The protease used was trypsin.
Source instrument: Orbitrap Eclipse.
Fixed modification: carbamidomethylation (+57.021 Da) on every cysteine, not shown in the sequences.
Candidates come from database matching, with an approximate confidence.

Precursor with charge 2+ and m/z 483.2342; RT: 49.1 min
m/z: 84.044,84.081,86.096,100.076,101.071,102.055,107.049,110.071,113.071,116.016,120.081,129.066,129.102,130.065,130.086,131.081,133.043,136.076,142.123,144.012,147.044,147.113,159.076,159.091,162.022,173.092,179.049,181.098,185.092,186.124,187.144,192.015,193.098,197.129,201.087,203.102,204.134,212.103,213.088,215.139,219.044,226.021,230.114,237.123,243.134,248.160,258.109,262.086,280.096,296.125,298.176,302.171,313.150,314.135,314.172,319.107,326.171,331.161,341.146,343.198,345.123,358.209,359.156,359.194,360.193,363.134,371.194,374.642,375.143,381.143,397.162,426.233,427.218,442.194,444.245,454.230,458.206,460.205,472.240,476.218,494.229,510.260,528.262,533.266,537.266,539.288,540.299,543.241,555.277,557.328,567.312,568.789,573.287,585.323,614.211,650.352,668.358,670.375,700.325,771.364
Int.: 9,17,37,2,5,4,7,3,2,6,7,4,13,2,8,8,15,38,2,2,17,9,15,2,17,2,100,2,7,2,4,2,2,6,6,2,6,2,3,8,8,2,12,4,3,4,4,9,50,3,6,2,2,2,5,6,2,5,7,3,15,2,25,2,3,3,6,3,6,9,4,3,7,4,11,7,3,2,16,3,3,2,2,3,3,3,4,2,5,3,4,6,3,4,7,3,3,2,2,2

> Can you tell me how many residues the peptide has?
Residues: 9.

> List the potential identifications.
TGAEILTTC (confident, 99%)

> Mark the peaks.
E-H2O immonium at 84.04, L/I immonium at 86.10, int GA-CO at 101.07, E immonium at 102.06, int GA at 129.07, a2 at 131.08, C(cam) immonium at 133.04, b2 at 159.08, int AE-CO at 173.09, y1 at 179.05, int TT-H2O at 185.09, int LT-CO at 187.14, int LT-H2O at 197.13, int AE at 201.09, int TT at 203.10, b3-H2O at 212.10, int LT at 215.14, b3 at 230.11, int EI at 243.13, int GAE at 258.11, y2-H2O at 262.09, y2 at 280.10, int AEI at 314.17, a4 at 331.16, b4-H2O at 341.15, b4 at 359.16, y3-H2O at 363.13, int GAEI at 371.19, y3 at 381.14, a5 at 444.25, b5-H2O at 454.23, b5 at 472.24, y4-H2O at 476.22, y4 at 494.23, a6 at 557.33, b6-H2O at 567.31, b6 at 585.32, b7-H2O at 668.36

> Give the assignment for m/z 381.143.
The peak at m/z 381.143 belongs to y3, i.e. the last 3 residues (TTC), charge 1+.

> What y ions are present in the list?
y1, y2, y3 and y4.

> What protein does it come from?
Methionine aminopeptidase (KIW84_022871, A0A9D5B5R8, Pisum sativum), residues 347 to 355.

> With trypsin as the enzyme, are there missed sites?
Count: 0.